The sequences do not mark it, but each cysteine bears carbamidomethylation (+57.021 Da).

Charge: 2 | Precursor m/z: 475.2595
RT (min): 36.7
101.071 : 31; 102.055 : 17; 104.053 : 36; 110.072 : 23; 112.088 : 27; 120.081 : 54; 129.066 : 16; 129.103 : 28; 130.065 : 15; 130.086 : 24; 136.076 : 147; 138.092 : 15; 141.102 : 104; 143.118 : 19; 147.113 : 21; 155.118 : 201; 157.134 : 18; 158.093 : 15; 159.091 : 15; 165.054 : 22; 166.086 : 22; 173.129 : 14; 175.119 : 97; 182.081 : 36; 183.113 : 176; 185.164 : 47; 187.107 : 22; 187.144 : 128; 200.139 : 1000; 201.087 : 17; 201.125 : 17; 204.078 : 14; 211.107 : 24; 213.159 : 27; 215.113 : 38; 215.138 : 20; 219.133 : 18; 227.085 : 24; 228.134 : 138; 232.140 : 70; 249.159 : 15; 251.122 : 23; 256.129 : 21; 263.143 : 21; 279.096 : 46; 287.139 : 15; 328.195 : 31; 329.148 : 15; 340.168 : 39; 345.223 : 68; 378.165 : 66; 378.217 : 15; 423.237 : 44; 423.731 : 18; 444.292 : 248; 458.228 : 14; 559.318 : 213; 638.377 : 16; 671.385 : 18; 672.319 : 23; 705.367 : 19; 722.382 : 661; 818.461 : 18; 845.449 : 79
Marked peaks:
- 175.119: y1 +R
- 232.140: y2 +G
- 345.223: y3 +I
- 444.292: y4 +V
- 559.318: y5 +D
- 722.382: y6 +Y
- 228.134: b2 +NI
- 158.093: y1-NH3
- 215.113: y2-NH3
- 328.195: y3-NH3
- 211.107: b2-NH3
- 200.139: a2
- 185.164: internal VI-CO
- 213.159: internal VI
- 279.096: internal YD
- 378.165: internal YDV
- 112.088: immonium R-NH3
- 136.076: immonium Y
Possible identities:
* NIYDVIGR	confident, 99%
Modified residues: none; Elemental formula: C42H68N12O13; Calculated monoisotopic mass: 948.5029 Da; Precursor error: +1.6 ppm; Explained intensity: 65%; Measured neutral mass: 948.504 Da; Order not fixed by the main ion series: N1-I2

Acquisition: Enzyme used for proteolysis: trypsin. Precursors were fragmented using HCD; instrument: Q Exactive HF.